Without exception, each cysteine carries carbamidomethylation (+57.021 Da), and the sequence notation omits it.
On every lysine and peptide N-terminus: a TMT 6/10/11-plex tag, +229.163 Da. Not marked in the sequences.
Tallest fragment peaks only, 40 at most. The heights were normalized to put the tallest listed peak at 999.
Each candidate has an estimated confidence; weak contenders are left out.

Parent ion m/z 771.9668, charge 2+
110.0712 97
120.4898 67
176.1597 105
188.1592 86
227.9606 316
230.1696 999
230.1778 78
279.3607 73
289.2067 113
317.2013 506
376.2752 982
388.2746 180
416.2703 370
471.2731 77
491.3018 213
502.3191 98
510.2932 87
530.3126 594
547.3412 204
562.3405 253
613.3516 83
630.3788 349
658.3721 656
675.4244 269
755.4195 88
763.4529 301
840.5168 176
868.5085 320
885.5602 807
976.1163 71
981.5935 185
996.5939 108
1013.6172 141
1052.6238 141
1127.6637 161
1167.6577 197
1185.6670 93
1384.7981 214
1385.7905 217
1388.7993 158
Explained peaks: y1 +K at 376.2752 | y2 +D at 491.3018 | y3 +A at 562.3405 | y4 +L at 675.4244 | y6 +PI at 885.5602 | y7 +Q at 1013.6172 | y8 +N at 1127.6637 | b1 +S at 317.2013 | b2 +V at 416.2703 | b3 +N at 530.3126 | b4 +Q at 658.3721 | b5 +P at 755.4195 | b6 +I at 868.5085 | b7 +L at 981.5935 | b8 +A at 1052.6238 | b9 +D at 1167.6577 | y7-NH3 at 996.5939 | a1 at 289.2067 | a2 at 388.2746 | a3 at 502.3191 | a4 at 630.3788 | a6 at 840.5168 | parent-NH3++ at 763.4529 | internal-PILAD at 510.2932 | tag ion at 230.1696
Sequence: SVNQPILADK (confidence 0.99)
Elemental formula: C63[13C]8H121N15[15N]2O20
Theoretical neutral mass: 1541.9183 Da
Precursor error: +0.5 ppm
Intensity explained: 81%
Bond coverage: 9 of 9
Protein match: Nuclear pore complex protein Nup88 (mbo, Q9GYU8)
Residues: 503-512
Taxon: Drosophila melanogaster
Precursor neutral mass: 1541.919 Da

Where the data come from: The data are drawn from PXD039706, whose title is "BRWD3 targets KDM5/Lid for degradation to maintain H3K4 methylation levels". This one is from Drosophila melanogaster. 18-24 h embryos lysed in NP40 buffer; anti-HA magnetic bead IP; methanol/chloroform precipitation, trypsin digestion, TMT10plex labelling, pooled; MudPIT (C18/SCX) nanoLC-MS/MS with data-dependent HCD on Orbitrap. Experimental condition: material: embryos; time: 18-24 h after egg laying; extract: anti-HA immunoprecipitation; mixed conditions: BRWD3-HA IP and Oregon-R control IP, 3 replicates each. Digest: trypsin. MS2 spectra: HCD, acquired on Orbitrap Fusion.